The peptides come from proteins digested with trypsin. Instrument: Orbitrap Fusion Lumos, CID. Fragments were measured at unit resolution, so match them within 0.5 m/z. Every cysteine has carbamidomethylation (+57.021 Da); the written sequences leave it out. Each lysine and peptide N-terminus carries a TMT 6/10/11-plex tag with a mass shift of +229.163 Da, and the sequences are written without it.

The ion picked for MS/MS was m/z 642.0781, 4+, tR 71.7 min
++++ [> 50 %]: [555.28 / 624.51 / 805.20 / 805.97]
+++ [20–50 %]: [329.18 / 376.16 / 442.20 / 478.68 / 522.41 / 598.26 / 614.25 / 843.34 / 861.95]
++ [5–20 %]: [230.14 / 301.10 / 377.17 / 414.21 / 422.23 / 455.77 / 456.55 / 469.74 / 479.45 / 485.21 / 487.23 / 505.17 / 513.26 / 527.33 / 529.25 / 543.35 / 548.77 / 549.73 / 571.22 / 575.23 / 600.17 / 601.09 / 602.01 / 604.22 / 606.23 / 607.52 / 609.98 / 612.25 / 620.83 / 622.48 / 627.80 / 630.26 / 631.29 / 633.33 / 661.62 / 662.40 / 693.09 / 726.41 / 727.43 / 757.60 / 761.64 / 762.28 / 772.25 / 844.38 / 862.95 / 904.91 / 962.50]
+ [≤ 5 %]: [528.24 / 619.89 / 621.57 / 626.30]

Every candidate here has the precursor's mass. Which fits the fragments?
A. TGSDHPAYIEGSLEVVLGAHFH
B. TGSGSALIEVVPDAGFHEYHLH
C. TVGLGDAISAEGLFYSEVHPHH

Choice C (TVGLGDAISAEGLFYSEVHPHH). For the b and y ions, the match counts are 6 for A, 4 for B and 15 for C.

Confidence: 99%
Peak identities:
805.20 y14²⁺
861.95 y15²⁺
843.34 b7
726.41 y12²⁺
762.28 y13²⁺
633.33 y10²⁺
661.62 y11²⁺
527.33 y4
844.38 b7 isotope
575.23 y15³⁺
622.48 b11²⁺
487.23 b3
626.30 y5